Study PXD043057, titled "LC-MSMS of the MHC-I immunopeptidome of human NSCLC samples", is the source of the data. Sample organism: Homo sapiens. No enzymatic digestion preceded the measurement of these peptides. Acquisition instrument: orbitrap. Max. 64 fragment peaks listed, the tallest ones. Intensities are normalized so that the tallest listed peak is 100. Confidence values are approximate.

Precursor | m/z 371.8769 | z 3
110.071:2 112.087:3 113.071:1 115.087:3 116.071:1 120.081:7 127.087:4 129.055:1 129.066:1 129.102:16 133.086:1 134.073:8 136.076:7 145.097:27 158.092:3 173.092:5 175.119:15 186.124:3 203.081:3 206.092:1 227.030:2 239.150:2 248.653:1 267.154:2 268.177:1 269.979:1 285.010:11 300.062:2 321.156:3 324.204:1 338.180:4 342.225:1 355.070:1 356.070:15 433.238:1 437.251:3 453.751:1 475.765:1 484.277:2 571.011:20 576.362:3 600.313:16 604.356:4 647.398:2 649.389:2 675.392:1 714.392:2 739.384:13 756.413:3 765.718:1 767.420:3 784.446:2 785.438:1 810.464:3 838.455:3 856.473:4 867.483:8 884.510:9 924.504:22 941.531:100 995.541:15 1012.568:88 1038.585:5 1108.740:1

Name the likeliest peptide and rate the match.
TAGKRYVYR, confident, 99%

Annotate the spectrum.
y(1) at 175.119; y(2) at 338.180; y(3) at 437.251; y(4) at 600.313; y(5) at 756.413; y(6) at 884.510; y(7) at 941.531; y(8) at 1012.568; b(2) at 173.092; y(1)-NH3 at 158.092; y(2)-NH3 at 321.156; y(5)-NH3 at 739.384; y(6)-NH3 at 867.483; y(7)-NH3 at 924.504; y(8)-NH3 at 995.541; b(5)-H2O²⁺ at 248.653; a(2) at 145.097; int AG at 129.066; int GK at 186.124; int GKR at 342.225; immonium R-NH3 at 112.087; immonium Y at 136.076

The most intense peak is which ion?
The peak at m/z 941.531 is y(7): the last 7 residues (GKRYVYR), charge 1+.

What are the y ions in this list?
y1, y2, y3, y4, y5, y6, y7 and y8.

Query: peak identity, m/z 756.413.
The identity of the m/z 756.413 peak is y(5): the last 5 residues (RYVYR), charge 1+.

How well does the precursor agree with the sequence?
Using the theoretical m/z of 371.8770, one obtains an error of -0.2 ppm.